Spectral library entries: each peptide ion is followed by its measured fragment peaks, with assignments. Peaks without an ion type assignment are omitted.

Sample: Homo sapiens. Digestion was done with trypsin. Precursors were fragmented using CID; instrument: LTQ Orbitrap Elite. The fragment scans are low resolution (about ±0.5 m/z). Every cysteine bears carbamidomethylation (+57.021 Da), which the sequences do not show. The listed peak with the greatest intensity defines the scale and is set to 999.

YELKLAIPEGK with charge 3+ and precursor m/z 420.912
* 186.15 108 [y2-H2O]
* 204.11 161 [y2]
* 215.60 459 [y4^2+]
* 265.05 94 [a2]
* 293.13 122 [b2]
* 428.24 62 [y8^2+]
* 430.29 999 [y4]
* 464.84 55 [b8^2+]
* 485.07 286 [y9^2+]
* 543.37 184 [y5]
* 647.36 155 [b5]
* 700.37 93 [b6-H2O]
* 718.42 220 [b6]
* 719.50 98 [b6 13C]
Assignment confidence: 99%